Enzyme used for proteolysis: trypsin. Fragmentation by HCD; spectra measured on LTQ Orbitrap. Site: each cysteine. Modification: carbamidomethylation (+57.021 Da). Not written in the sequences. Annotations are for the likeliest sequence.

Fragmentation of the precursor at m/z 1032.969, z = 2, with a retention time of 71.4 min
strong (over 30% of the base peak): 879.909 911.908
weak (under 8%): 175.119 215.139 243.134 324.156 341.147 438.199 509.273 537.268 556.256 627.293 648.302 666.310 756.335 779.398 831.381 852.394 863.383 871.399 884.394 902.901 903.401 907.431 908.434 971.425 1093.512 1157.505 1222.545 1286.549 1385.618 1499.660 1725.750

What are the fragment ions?
175.119 -> y1, 215.139 -> a2, 243.134 -> b2, 324.156 -> int. EPP, 341.147 -> int. PEN, 438.199 -> int. PPEN, 537.268 -> int. PPENV, 556.256 -> y4, 627.293 -> y5, 666.310 -> int. PPENVE, 756.335 -> y6, 779.398 -> b7, 831.381 -> y15-CH4SO++, 863.383 -> y15++, 879.909 -> y16-CH4SO++, 884.394 -> y8, 902.901 -> y16-H2O++, 903.401 -> y16-NH3++, 907.431 -> y9-CH4SO, 908.434 -> b8, 911.908 -> y16++, 971.425 -> y9, 1093.512 -> y10-CH4SO, 1157.505 -> y10, 1222.545 -> y11-CH4SO, 1286.549 -> y11, 1385.618 -> y12, 1499.660 -> y13, 1725.750 -> y15

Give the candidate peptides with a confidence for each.
IEPPENVEWSGAEASM(ox)FR
Confidence: 99%
Could also be: none